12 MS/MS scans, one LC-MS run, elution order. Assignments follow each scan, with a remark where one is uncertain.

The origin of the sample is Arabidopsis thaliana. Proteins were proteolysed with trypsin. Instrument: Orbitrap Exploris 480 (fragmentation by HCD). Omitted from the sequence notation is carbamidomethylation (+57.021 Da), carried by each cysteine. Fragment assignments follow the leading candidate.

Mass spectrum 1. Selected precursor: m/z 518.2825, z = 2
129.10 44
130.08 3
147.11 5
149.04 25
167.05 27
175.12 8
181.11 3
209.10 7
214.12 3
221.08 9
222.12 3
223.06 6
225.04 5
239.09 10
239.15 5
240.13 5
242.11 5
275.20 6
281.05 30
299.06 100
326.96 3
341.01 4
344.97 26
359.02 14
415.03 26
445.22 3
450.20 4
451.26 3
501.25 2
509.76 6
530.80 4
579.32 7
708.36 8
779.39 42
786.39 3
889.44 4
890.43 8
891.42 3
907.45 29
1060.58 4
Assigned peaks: y1 175.12, b2-H2O 239.15, b2-NH3 240.13, y7-H2O^2 445.22, y3 451.26, p-NH3^2 509.76, y4 579.32, y5 708.36, y6 779.39, y7-H2O 889.44, y7-NH3 890.43, y7 907.45
Best candidate: KQAEQYLR
How sure: 99%
Close rivals: none in contention
Calculated monoisotopic mass: 1034.5509 Da
Precursor error: -0.4 ppm
Observed mass: 1034.550 Da
Stretches of unproven order: Y6-L7

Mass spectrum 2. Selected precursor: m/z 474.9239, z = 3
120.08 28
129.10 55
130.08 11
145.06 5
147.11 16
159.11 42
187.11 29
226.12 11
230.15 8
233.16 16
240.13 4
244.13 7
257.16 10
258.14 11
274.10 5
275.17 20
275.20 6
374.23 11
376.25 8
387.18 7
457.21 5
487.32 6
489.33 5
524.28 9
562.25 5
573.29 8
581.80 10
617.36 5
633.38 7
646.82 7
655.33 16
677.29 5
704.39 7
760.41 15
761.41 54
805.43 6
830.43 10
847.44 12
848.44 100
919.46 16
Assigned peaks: imm F 120.08, y1-H2O 129.10, y1-NH3 130.08, y1 147.11, a2 233.16, b4-NH3^2 244.13, y2 275.20, y3 376.25, y4 489.33, y10^2 524.28, y11-NH3^2 573.29, y11^2 581.80, y6 633.38, y12-NH3^2 646.82, y12^2 655.33, y8 805.43, y9 919.46
Best candidate: LFDKNGDGSITKK
How sure: 99%
Close rivals: none in contention
Calculated monoisotopic mass: 1421.7514 Da
Precursor error: -1.1 ppm
Observed mass: 1421.750 Da
Stretches of unproven order: G6-D7, G8-S9
Further peaks fit a co-eluting peptide: VSGSELVQK [z=2] - b2 187.11, y2 275.17, y3 374.23, y4 487.32, y7 760.41, y8 847.44

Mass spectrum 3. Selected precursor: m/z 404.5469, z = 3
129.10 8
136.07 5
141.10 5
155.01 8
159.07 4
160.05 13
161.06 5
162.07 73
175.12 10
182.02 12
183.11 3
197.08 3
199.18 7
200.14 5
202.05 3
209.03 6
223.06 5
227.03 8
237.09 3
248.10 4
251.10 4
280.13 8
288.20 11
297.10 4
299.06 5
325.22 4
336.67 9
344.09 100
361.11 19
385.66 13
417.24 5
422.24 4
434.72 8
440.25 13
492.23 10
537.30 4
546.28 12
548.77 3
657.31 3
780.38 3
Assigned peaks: y1 175.12, y2 288.20, b3 325.22, y3 417.24, b4-H2O 422.24, b4 440.25, b5 537.30, y4 546.28, y5-H2O 657.31
Best candidate: KPVDPEEELR
How sure: 99%
Close rivals: none in contention
Calculated monoisotopic mass: 1210.6194 Da
Precursor error: -0.4 ppm
Observed mass: 1210.619 Da
Stretches of unproven order: K1-V3

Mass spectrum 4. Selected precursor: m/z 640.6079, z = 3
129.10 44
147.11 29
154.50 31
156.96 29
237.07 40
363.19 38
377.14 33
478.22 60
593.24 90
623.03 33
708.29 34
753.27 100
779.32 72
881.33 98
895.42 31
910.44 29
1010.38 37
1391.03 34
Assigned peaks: y3 363.19, y6^2 377.14, y4 478.22, y5 593.24, b7-H2O 708.29, y6 753.27, b15^2 779.32, y8 881.33, b9 910.44, y9 1010.38
Best candidate: ELSSHGDALEGACDDSTR
How sure: 90%
Close rivals: none in contention
Calculated monoisotopic mass: 1918.7963 Da
Precursor error: +2.9 ppm
Observed mass: 1918.802 Da
Stretches of unproven order: E1-L9, G11-A12, S16-R18

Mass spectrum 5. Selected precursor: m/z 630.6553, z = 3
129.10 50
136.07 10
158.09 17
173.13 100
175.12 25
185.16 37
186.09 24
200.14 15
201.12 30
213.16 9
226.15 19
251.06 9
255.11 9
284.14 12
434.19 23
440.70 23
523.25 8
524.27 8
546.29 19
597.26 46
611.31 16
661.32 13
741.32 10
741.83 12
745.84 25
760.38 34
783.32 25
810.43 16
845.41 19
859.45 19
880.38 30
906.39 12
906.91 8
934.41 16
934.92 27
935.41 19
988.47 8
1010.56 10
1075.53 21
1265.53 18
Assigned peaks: imm Y 136.07, y1-NH3 158.09, a2 173.13, y1 175.12, AK internal 200.14, b2 201.12, KP internal 226.15, PW internal 284.14, y4 434.19, y7^2 440.70, y5 597.26, y14^2 745.84, y6 783.32, y16^2 845.41, y7 880.38, b11 1010.56, y12 1265.53
Best candidate: TVAKPKGPSGSPWYGSDR
How sure: 90%
Close rivals: none in contention
Calculated monoisotopic mass: 1888.9432 Da
Precursor error: +0.5 ppm
Observed mass: 1888.944 Da
Stretches of unproven order: T1-V2, A3-K4, P5-K6, G7-S11, G15-D17
Further peaks fit a co-eluting peptide: NASEVVDSAVNR [z=2] - b2 186.09, y5 546.29, y6 661.32, y7 760.38, y8 859.45, y10 1075.53

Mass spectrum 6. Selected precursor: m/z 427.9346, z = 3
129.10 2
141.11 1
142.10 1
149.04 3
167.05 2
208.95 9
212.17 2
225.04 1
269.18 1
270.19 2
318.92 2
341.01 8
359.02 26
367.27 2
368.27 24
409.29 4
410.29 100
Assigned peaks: -
Best candidate: LIKPDLGRIEK
How sure: 60%
Close rivals: anything else, probability 40%
Observed mass: 1280.782 Da

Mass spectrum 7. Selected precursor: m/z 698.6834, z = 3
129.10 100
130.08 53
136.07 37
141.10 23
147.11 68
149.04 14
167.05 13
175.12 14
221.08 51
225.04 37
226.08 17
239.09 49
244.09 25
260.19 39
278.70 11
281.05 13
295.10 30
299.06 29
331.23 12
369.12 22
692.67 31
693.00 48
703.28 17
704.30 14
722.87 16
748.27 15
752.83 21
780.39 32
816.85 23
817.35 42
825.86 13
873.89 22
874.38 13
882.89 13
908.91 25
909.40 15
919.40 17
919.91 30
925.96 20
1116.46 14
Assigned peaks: y1-H2O 129.10, y1-NH3 130.08, imm Y 136.07, y1 147.11, b2-H2O 226.08, b2 244.09, y2 260.19, y3 331.23, p-H2O^3 692.67, p-NH3^3 693.00, b12-NH3^2 703.28, y13^2 722.87, b6-NH3 748.27, b13-NH3^2 752.83, y14^2 780.39, b14-H2O^2 816.85, b14-NH3^2 817.35, b14^2 825.86, b15-NH3^2 873.89, b16-H2O^2 908.91, b16-NH3^2 909.40, y16^2 925.96
Best candidate: QDYKDDATREEAVELALK
How sure: 90%
Close rivals: none in contention
Calculated monoisotopic mass: 2093.0277 Da
Precursor error: +0.3 ppm
Observed mass: 2093.028 Da
Stretches of unproven order: Q1-D2, Y3-K4, D6-E14

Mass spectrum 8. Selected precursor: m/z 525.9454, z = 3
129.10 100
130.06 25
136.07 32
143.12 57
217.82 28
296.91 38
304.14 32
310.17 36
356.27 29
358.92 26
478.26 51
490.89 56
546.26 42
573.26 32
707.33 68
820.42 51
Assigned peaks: y1-H2O 129.10, imm Y 136.07, y2 310.17, y4 478.26, b5 546.26, y6 707.33, y7 820.42
Best candidate: GKWSSPLIDNPAYK
How sure: 90%
Close rivals: none in contention
Calculated monoisotopic mass: 1574.8093 Da
Precursor error: +3.2 ppm
Observed mass: 1574.814 Da
Stretches of unproven order: G1-S5, P6-L7, D9-N10, P11-A12, Y13-K14

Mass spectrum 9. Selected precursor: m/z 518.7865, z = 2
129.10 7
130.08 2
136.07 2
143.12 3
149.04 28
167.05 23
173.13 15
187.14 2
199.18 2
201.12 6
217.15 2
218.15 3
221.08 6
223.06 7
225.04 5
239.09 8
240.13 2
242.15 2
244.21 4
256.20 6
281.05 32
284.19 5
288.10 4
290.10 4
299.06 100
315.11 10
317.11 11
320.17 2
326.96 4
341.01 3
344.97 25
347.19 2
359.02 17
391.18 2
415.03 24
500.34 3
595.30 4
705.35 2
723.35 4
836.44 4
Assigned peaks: y1-H2O 129.10, y1-NH3 130.08, a2 173.13, b2 201.12, y2 218.15, y3 347.19, y5 595.30, y6-H2O 705.35, y6 723.35, y7 836.44
Best candidate: SLLQTFEAK
How sure: 90%
Close rivals: none in contention
Calculated monoisotopic mass: 1035.5601 Da
Precursor error: -1.6 ppm
Observed mass: 1035.558 Da
Stretches of unproven order: S1-L2, T5-F6, A8-K9

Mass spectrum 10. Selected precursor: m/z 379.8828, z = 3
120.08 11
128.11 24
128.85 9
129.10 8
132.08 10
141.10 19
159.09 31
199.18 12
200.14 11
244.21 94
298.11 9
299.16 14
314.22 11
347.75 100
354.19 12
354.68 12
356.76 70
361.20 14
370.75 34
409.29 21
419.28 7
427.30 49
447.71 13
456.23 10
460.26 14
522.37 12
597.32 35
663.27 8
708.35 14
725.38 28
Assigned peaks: imm W 159.09, a2 199.18, y4^2 299.16, y5-NH3^2 354.68, y2 361.20, y6-NH3^2 447.71, y6^2 456.23, y3 460.26, y4 597.32, y5-NH3 708.35, y5 725.38
Best candidate: ILWQHVWR
How sure: 99%
Close rivals: none in contention
Calculated monoisotopic mass: 1136.6243 Da
Precursor error: +2.0 ppm
Observed mass: 1136.627 Da
Stretches of unproven order: W7-R8

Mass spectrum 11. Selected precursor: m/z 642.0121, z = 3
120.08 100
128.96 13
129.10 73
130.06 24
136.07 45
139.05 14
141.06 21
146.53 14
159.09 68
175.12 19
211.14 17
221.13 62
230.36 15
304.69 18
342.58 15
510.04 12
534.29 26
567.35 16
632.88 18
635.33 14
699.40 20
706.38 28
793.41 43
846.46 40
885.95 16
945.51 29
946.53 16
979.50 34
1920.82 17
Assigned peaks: imm F 120.08, imm Y 136.07, imm W 159.09, y1 175.12, y4 534.29, y5 635.33, b7 699.40, y6 706.38, y7 793.41, b8 846.46, b9 945.51, y8 979.50
Best candidate: ALRPGGFFVWSATPVYR
How sure: 90%
Close rivals: none in contention
Calculated monoisotopic mass: 1923.0155 Da
Precursor error: -0.6 ppm
Observed mass: 1923.014 Da
Stretches of unproven order: A1-F7, P14-Y16

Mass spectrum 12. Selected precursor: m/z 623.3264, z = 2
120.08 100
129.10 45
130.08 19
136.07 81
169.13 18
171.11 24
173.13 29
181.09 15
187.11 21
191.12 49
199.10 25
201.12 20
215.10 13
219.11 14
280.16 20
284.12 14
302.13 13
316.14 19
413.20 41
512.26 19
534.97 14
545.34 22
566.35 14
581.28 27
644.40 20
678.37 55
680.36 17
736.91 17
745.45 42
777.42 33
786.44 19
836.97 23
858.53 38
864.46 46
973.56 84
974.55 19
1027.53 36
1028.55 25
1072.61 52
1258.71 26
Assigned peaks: imm F 120.08, imm Y 136.07, a2 191.12, b2 219.11, y5 678.37, y7 864.46, y8 1027.53
Best candidate: AFYSVGFWIR
How sure: 90%
Close rivals: none in contention
Calculated monoisotopic mass: 1244.6342 Da
Precursor error: +3.2 ppm
Observed mass: 1244.638 Da
Stretches of unproven order: A1-F2, S4-V5, G6-R10